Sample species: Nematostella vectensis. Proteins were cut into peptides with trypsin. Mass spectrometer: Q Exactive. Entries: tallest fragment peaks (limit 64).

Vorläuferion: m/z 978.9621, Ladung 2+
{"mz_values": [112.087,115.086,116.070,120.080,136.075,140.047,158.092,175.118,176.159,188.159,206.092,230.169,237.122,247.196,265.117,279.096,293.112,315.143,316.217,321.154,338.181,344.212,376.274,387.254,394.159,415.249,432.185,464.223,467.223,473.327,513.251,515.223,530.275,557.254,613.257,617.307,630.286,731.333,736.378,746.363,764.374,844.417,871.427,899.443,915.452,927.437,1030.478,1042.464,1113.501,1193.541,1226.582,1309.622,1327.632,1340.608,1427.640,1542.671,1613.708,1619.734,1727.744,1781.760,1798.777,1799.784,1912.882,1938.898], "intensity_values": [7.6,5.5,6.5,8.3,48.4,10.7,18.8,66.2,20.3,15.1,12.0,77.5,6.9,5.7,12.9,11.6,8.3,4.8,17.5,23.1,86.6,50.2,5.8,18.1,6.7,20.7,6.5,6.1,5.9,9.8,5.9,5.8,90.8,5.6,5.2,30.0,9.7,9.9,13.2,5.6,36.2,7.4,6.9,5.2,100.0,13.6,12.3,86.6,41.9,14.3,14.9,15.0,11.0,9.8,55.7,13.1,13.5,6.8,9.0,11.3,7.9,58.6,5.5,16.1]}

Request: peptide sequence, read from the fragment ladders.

Given a precursor m/z of 978.9621 and a charge of 2+, the neutral mass equals 1955.910 Da.

Take water plus a proton (19.018) as the start and read the y series from the C-terminus:
y1 175.118: +156.100 = R
y2 338.181: +163.063 = Y
y3 467.223: +129.042 = E
y4 630.286: +163.063 = Y
y5 731.333: +101.047 = T
y6 844.417: +113.084 = L/I
y7 915.452: +71.035 = A
y8 1030.478: +115.026 = D
y9 1193.541: +163.063 = Y
y10 1340.608: +147.067 = F
y11 1427.640: +87.032 = S
y12 1542.671: +115.031 = D
y13 1613.708: +71.037 = A
Subtracting the last y ion from MH+: 343.21 = N with the terminal +229.16

b series, read from the N-terminus, beginning at a proton (1.007):
b1 344.212: +343.205 = N with the terminal +229.16
b2 415.249: +71.037 = A
b3 530.275: +115.026 = D
b4 617.307: +87.032 = S
b5 764.374: +147.067 = F
b6 927.437: +163.063 = Y
b7 1042.464: +115.027 = D
b8 1113.501: +71.037 = A
b9 1226.582: +113.081 = L/I
b10 1327.632: +101.050 = T
b12 1619.734: +292.102 = tentatively E + Y, order unknown
From the last b ion to the whole peptide (MH+ - H2O): 319.17 = tentatively R + Y, order unknown

Calculated mass 1955.910 Da; matched peptide (tmt)-NADSFYDALTYEYR. The steps do not tell L from I, so the letters chosen there are not shown by the ladders.

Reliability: 99%
Ion assignments: 175.118 is y1 +R, 338.181 is y2 +Y, 467.223 is y3 +E, 630.286 is y4 +Y, 731.333 is y5 +T, 844.417 is y6 +L, 915.452 is y7 +A, 1030.478 is y8 +D, 1193.541 is y9 +Y, 1340.608 is y10 +F, 1427.640 is y11 +S, 1542.671 is y12 +D, 1613.708 is y13 +A, 344.212 is b1 +(tmt)-N, 415.249 is b2 +A, 530.275 is b3 +D, 617.307 is b4 +S, 764.374 is b5 +F, 927.437 is b6 +Y, 1042.464 is b7 +D, 1113.501 is b8 +A, 1226.582 is b9 +L, 1327.632 is b10 +T, 1619.734 is b12 +YE, 158.092 is y1-NH3, 321.154 is y2-NH3, 613.257 is y4-NH3, 513.251 is b3-NH3, 746.363 is b5-H2O, 1309.622 is b10-H2O, 316.217 is a1, 387.254 is a2, 736.378 is a5, 899.443 is a6, 237.122 is internal-TY-CO, 265.117 is internal-TY, 279.096 is internal-YD, 293.112 is internal-YE, 394.159 is internal-TYE, 112.087 is immonium R-NH3, 120.080 is immonium F, 136.075 is immonium Y, 230.169 is cleaved tag